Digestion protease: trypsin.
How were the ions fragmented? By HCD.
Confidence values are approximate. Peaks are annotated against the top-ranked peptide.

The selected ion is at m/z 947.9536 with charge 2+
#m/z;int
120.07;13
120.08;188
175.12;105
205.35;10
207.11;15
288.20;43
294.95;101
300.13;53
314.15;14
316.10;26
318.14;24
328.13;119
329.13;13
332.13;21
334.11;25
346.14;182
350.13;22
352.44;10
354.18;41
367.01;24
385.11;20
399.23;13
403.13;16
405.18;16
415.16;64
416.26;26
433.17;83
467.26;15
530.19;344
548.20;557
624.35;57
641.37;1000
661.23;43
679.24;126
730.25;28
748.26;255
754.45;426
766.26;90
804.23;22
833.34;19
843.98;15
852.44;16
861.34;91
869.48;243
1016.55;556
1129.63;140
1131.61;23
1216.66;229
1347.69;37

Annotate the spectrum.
{"F immonium": 120.08, "y1": 175.12, "y2": 288.20, "internal-SDM-18": 316.10, "a3": 318.14, "b3-18": 328.13, "internal-SDM": 334.11, "b3": 346.14, "internal-FSD": 350.13, "internal-PQQ": 354.18, "y3-17": 399.23, "a4": 405.18, "b4-18": 415.16, "y3": 416.26, "b4": 433.17, "internal-LPQQ": 467.26, "b5-18": 530.19, "b5": 548.20, "y5-17": 624.35, "y5": 641.37, "b6-18": 661.23, "b6": 679.24, "b7-18": 748.26, "y6": 754.45, "b7": 766.26, "b8-18": 861.34, "y7": 869.48, "y8": 1016.55, "y9": 1129.63, "y10": 1216.66}

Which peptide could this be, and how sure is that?
(pyro)-QSFSDMSIFDLPQQIR [secure, 99%]

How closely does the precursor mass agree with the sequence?
That is an error of -0.2 ppm, since the calculated m/z is 947.9538.

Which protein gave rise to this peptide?
Zinc finger protein 223 (ZNF223, Q9UK11), residues 155 to 170.

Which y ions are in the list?
y1, y2, y3, y5, y6, y7, y8, y9 and y10.

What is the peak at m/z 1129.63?
The peak at m/z 1129.63 belongs to y9, i.e. the last 9 residues (IFDLPQQIR), charge 1+.